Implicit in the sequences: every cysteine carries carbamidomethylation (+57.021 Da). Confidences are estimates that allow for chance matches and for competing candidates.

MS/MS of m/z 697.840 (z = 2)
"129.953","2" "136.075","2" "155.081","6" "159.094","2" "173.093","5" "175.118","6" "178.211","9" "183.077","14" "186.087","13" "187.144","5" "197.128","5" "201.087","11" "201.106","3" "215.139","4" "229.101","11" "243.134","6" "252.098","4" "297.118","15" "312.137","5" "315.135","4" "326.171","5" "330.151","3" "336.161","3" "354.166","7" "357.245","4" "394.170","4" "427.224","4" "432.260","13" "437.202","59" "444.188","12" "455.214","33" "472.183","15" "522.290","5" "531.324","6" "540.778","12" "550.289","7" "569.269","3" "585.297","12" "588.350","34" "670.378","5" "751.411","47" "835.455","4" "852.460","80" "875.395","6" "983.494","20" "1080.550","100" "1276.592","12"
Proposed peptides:
1. EANPMTYGVSGLR (99%)
Backbone bonds with an ion: 9 of 12
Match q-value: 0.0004
Species: Trichoplusia ni
Observed mass: 1393.665 Da
Specificity: one end was not made by the enzyme
Ion assignments: 136.075 Imm-Y | 173.093 a2 | 175.118 y1 | 183.077 b2-H2O | 186.087 int AN | 201.087 b2 | 201.106 int PM-CO | 229.101 int PM | 297.118 b3-H2O | 315.135 b3 | 394.170 b4-H2O | 432.260 y4 | 444.188 int NPMT | 531.324 y5 | 540.778 y10(2+) | 588.350 y6 | 751.411 y7 | 852.460 y8 | 983.494 y9 | 1080.550 y10

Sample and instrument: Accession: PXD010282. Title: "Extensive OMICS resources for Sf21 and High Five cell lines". The study covers Spodoptera frugiperda and Trichoplusia ni. Sample details: strain: High Five; material: cells; extract: tryptic peptides, high pH reversed-phase prefractionated; method: MaxQuant Andromeda peak list, HCD FTMS. The proteins had been digested by trypsin. Where isotope peaks gave a fragment's charge, it was converted to its singly charged m/z.